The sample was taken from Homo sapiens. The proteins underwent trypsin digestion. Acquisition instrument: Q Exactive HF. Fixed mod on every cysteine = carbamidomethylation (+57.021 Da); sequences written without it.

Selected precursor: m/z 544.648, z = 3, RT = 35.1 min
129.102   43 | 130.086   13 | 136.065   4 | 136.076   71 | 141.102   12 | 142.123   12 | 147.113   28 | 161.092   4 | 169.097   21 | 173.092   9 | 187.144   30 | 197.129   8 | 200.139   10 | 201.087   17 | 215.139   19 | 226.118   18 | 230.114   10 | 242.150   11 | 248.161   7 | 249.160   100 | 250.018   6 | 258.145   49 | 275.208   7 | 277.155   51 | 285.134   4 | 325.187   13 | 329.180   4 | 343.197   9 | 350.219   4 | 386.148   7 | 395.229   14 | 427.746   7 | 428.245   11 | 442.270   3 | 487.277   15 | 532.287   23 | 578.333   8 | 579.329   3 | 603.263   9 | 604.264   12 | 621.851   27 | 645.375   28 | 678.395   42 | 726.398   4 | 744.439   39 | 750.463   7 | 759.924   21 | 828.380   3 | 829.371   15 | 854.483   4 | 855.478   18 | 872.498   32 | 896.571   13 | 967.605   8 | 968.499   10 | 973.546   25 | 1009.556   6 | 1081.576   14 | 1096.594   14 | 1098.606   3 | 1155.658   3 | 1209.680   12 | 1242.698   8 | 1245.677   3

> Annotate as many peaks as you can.
y1-H2O = 129.10; y1-NH3 = 130.09; imm. Y = 136.08; y1 = 147.11; a2 = 249.16; int. ISG = 258.15; y2 = 275.21; b2 = 277.16; y11 2+ = 578.33; y12 2+ = 621.85; y13 2+ = 678.40; y14 2+ = 759.92; y8 = 896.57; y9 = 967.61; y11 = 1155.66; y12 = 1242.70

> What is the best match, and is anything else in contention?
IYISGMAPRPSLAKK
ID confidence: 0.99

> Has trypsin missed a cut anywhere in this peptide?
1: after K14.

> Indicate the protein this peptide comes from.
Vitronectin (VTN, P04004), residues 354 to 368.

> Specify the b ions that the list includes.
b2.